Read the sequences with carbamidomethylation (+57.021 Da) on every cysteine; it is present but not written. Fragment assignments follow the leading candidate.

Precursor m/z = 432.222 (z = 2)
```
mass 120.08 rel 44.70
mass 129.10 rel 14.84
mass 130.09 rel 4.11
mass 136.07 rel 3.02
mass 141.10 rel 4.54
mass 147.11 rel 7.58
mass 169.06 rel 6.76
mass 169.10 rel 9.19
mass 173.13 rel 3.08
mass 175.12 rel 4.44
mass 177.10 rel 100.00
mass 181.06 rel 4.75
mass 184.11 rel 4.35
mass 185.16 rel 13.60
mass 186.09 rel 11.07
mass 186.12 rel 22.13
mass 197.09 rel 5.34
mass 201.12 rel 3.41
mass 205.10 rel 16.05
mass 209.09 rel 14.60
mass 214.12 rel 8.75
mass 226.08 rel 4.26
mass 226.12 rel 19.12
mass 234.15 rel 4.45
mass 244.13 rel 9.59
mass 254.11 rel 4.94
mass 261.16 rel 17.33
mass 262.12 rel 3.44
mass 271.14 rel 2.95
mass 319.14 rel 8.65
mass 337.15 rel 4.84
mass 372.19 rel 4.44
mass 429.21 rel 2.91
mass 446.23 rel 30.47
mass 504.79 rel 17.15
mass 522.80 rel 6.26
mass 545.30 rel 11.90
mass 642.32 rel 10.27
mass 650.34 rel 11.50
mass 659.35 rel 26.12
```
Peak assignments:
  147.11 y1 +K
  261.16 y2 +N
  446.23 y4 +GQ
  545.30 y5 +V
  659.35 y6 +N
  205.10 b2 +GF
  319.14 b3 +N
  129.10 y1-H2O
  130.09 y1-NH3
  244.13 y2-NH3
  372.19 y3-NH3
  429.21 y4-NH3
  642.32 y6-NH3
  177.10 a2
  186.09 int GQ
  186.12 int NV-CO
  214.12 int NV
  262.12 int FN
  271.14 int NVG
  120.08 F immonium
First choice: GFNVGQNK [99%]
Elemental formula: C37H58N12O12
Monoisotopic mass: 862.4297 Da
Cleavages seen: 5 of 7
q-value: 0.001
From protein: Collagen, type VI, alpha (MGAL_10B082815, A0A8B6CFS9)
Protein's organism: Mytilus galloprovincialis
Precursor neutral mass: 862.429 Da
Order not shown by the fragments: G1-F2, G5-Q6

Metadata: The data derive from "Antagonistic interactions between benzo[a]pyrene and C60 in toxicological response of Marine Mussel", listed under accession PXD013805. organism=Mytilus galloprovincialis. Sample conditions: material: digestive gland. Proteolysis was carried out with trypsin. Spectra from LTQ Orbitrap Velos.